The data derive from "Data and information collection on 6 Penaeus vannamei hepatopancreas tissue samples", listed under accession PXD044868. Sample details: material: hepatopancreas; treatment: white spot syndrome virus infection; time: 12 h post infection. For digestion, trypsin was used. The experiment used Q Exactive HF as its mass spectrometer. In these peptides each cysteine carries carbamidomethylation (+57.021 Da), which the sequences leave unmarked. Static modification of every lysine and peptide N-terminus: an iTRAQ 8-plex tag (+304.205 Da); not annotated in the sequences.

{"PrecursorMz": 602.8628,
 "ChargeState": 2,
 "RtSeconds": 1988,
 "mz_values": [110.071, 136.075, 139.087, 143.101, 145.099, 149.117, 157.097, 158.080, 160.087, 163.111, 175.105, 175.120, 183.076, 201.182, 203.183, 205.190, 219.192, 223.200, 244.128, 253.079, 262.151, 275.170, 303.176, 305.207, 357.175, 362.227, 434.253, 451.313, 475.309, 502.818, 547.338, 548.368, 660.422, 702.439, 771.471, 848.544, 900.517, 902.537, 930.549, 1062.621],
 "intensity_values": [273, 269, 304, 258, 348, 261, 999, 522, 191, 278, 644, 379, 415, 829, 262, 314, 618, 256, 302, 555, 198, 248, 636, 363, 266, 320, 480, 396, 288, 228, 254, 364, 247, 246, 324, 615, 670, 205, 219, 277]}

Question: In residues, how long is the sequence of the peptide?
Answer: 7 residues.

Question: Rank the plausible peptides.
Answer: EIIIEQR [0.98]

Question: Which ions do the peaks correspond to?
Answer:
175.120	y1+
303.176	y2+
434.253	b1+
547.338	b2+
660.422	b3+
771.471	y6+
902.537	b5+

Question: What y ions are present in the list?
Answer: y1, y2 and y6.

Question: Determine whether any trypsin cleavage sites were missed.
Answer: Missed sites: 0.

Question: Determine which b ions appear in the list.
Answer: b1, b2, b3 and b5.

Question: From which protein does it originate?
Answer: Vigilin (C7M84_016642, A0A3R7PAP7), residues 521 to 527; number of other genes with the same peptide: 1.